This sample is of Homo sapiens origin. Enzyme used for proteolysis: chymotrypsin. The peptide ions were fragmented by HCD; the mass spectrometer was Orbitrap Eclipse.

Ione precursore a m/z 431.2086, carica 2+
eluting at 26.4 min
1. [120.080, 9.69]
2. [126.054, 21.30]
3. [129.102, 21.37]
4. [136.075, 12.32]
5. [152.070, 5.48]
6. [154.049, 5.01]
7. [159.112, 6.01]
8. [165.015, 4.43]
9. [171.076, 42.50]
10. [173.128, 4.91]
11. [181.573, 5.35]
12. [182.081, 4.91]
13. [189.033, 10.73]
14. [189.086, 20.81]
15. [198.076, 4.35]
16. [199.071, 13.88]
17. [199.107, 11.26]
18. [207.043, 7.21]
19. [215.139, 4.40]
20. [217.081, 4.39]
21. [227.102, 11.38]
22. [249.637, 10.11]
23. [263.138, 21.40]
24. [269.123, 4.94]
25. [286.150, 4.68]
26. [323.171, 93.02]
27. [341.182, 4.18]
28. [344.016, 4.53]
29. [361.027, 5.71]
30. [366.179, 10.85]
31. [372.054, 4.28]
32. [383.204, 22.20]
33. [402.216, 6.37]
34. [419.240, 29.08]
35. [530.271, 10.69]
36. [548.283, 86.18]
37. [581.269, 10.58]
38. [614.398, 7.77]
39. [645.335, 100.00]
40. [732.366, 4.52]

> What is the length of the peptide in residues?
Residue count: 7.

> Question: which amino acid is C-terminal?
F (phenylalanine).

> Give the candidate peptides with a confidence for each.
1. ESPERPF (high)

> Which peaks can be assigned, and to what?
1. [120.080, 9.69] imm. F
2. [126.054, 21.30] n/a
3. [129.102, 21.37] n/a
4. [136.075, 12.32] n/a
5. [152.070, 5.48] n/a
6. [154.049, 5.01] n/a
7. [159.112, 6.01] n/a
8. [165.015, 4.43] n/a
9. [171.076, 42.50] n/a
10. [173.128, 4.91] n/a
11. [181.573, 5.35] n/a
12. [182.081, 4.91] n/a
13. [189.033, 10.73] n/a
14. [189.086, 20.81] a2
15. [198.076, 4.35] n/a
16. [199.071, 13.88] b2-H2O
17. [199.107, 11.26] internal PE-CO
18. [207.043, 7.21] n/a
19. [215.139, 4.40] n/a
20. [217.081, 4.39] b2
21. [227.102, 11.38] internal PE
22. [249.637, 10.11] n/a
23. [263.138, 21.40] y2
24. [269.123, 4.94] n/a
25. [286.150, 4.68] internal ER
26. [323.171, 93.02] y5++
27. [341.182, 4.18] n/a
28. [344.016, 4.53] n/a
29. [361.027, 5.71] n/a
30. [366.179, 10.85] n/a
31. [372.054, 4.28] n/a
32. [383.204, 22.20] internal PER
33. [402.216, 6.37] y3-NH3
34. [419.240, 29.08] y3
35. [530.271, 10.69] y4-H2O
36. [548.283, 86.18] y4
37. [581.269, 10.58] b5-H2O
38. [614.398, 7.77] n/a
39. [645.335, 100.00] y5
40. [732.366, 4.52] y6

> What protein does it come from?
Phosphoglycerate kinase 1 (PGK1, P00558), residues 202 to 208.

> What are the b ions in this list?
b2.

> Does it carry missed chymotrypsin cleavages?
None.

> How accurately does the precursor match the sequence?
The calculated m/z equals 431.2087; accordingly, the error equals -0.2 ppm.